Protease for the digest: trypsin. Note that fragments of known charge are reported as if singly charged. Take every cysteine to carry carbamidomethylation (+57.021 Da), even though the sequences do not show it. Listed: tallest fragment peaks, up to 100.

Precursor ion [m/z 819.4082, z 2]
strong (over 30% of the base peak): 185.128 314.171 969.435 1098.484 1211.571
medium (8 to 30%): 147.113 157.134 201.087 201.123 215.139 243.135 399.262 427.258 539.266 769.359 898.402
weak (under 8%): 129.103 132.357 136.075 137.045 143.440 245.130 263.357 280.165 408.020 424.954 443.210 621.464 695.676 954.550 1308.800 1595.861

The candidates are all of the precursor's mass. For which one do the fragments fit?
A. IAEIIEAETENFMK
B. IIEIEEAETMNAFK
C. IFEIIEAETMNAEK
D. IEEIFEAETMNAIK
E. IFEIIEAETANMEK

A (IAEIIEAETENFMK). b and y ions matched: 10 for A, 1 for B, 1 for C, 2 for D and 1 for E.

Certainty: 99%
Ions assigned: 314.171: b3, 1211.571: y10, 1098.484: y9, 185.128: b2, 969.435: y8, 427.258: b4, 243.135: int EI, 769.359: y6, 399.262: a4, 539.266: y4, 157.134: a2, 201.087: int AE, 898.402: y7, 147.113: y1, 215.139: int EI-CO, 129.103: y1-H2O